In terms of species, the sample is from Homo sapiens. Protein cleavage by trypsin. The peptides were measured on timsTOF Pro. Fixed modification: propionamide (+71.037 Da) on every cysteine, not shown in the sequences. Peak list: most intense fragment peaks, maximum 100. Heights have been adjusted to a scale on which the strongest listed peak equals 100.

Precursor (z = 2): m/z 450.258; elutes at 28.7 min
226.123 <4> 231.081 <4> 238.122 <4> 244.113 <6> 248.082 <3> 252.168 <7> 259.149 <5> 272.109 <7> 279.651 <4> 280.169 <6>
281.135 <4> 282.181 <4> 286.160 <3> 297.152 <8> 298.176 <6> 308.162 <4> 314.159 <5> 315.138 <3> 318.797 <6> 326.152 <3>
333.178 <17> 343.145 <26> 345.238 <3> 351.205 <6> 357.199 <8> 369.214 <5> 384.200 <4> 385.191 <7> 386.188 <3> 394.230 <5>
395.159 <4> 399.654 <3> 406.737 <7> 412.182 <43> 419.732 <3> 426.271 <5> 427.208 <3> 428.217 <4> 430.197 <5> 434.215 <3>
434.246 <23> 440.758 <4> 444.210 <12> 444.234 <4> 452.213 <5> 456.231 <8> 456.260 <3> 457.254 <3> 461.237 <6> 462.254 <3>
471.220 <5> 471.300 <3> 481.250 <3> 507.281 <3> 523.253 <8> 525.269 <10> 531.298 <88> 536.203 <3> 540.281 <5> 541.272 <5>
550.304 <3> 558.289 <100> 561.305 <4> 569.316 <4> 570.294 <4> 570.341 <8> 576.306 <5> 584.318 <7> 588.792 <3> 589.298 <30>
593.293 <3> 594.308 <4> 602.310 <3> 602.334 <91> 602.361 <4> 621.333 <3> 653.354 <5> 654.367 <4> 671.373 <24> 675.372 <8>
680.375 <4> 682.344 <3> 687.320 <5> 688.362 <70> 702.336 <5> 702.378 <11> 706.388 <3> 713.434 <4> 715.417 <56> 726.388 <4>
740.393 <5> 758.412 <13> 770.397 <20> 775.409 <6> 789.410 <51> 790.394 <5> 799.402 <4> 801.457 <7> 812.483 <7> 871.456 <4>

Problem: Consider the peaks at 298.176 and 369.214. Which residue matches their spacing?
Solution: The two peaks differ by 71.038; this matches alanine (A), residue mass 71.037.

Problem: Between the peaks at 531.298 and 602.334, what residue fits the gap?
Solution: The step is 71.036; alanine (A) has residue mass 71.037 and matches it.

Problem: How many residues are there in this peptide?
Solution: 8 residues.

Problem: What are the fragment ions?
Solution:
434.25 → y3
531.30 → y4
602.33 → y5
715.42 → y6
406.74 → y7^2
298.18 → b3
369.21 → b4
280.17 → b3-H2O
351.21 → b4-H2O
282.18 → internal-PIA
343.15 → internal-APC
385.19 → internal-PCI
456.23 → internal-IAPC

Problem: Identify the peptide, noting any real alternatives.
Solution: SPIAPCIK 98%